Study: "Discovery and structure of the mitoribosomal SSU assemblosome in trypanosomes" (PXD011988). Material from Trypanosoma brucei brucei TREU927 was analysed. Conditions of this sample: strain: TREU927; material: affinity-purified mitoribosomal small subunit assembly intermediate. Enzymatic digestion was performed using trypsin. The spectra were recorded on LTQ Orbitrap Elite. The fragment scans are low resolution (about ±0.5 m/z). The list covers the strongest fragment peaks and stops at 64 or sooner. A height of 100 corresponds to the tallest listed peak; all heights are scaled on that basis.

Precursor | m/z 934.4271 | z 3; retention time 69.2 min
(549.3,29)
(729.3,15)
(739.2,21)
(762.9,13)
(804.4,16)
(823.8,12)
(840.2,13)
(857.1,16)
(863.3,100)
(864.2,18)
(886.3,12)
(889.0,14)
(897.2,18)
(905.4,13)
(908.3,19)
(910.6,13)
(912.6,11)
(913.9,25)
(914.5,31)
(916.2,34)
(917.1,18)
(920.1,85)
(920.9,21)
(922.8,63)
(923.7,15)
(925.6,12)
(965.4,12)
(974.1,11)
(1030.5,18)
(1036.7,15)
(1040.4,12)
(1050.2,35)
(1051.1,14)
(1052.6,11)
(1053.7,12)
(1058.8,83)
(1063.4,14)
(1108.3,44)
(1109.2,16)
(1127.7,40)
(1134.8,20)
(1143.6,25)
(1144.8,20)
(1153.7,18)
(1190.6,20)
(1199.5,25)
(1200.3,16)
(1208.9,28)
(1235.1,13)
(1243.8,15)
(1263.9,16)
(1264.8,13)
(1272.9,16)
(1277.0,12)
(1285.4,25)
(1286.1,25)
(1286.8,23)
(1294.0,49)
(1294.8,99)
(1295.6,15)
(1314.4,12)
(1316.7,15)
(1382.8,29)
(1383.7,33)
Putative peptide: TITAEAVGLDNAPGHYTNFLEWMGR plus a calcium ion in place of two protons (+37.947 Da), site not determined (highly likely)
Protein: Ribosomal protein S9 (Tb08.28F14.630, Q57W62); Species: Trypanosoma brucei
Annotation: y(4) at 549.3, y(8) at 1052.6, y(9) at 1153.7, y(10) at 1316.7, y(13)^2 at 804.4, y(14)^2 at 840.2, y(15)^2 at 897.2, y(18)^2 at 1058.8, y(19)^2 at 1108.3, y(19)^3 at 739.2, y(20)^2 at 1143.6, y(20)^3 at 762.9, y(22)^2 at 1243.8, y(23)^2 at 1294.0, y(23)^3 at 863.3, b(24)^2 at 1314.4, b(20)-18^2 at 1053.7